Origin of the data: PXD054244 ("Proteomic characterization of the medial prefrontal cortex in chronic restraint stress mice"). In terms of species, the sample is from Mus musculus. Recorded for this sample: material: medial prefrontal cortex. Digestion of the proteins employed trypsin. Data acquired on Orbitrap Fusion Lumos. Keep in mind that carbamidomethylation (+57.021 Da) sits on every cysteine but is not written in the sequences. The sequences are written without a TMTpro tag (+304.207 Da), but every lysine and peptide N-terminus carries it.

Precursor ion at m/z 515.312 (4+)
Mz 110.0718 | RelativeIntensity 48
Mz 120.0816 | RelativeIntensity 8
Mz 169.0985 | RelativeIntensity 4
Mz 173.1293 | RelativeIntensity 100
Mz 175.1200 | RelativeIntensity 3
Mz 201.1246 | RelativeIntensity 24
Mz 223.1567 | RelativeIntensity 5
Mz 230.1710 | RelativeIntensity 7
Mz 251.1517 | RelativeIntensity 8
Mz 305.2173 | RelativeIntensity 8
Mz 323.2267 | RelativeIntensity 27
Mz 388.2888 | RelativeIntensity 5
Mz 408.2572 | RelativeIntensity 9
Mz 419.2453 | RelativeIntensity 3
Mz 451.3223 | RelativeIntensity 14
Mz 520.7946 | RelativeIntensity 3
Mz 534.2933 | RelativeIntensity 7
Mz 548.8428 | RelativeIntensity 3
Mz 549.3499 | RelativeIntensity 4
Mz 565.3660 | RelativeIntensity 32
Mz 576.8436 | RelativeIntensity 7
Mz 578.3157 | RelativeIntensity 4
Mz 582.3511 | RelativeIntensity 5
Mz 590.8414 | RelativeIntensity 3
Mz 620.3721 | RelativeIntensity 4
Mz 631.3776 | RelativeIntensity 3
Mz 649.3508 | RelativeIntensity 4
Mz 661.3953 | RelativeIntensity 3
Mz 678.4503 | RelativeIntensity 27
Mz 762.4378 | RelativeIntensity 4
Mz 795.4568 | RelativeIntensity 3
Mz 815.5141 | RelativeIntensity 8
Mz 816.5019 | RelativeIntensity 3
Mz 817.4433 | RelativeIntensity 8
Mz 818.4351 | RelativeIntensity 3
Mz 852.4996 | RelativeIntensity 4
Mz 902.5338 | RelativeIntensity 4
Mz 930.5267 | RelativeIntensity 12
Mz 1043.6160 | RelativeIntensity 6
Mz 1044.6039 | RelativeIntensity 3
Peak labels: {"451.32": "y1 +K", "565.37": "y2 +N", "678.45": "y3 +L", "815.51": "y4 +H", "408.26": "y4(2+)", "548.84": "y7(2+) +PAL", "795.46": "b13-H2O(2+)", "419.25": "PALH internal", "110.07": "imm H", "305.22": "intact tag", "549.35": "y7(2+) isotope"}
First choice: SLLGESAPALHLNK, high
Modified residues: only the fixed ones | Calculated mass: 2057.2130 Da | Bonds covered: 5 of 13 | Source protein: Arf-GAP domain and FG repeat-containing protein 1 (Agfg1, Q8K2K6) | Measured neutral mass: 2057.219 Da | Residues the ladder does not order: S1-A7, P8-L10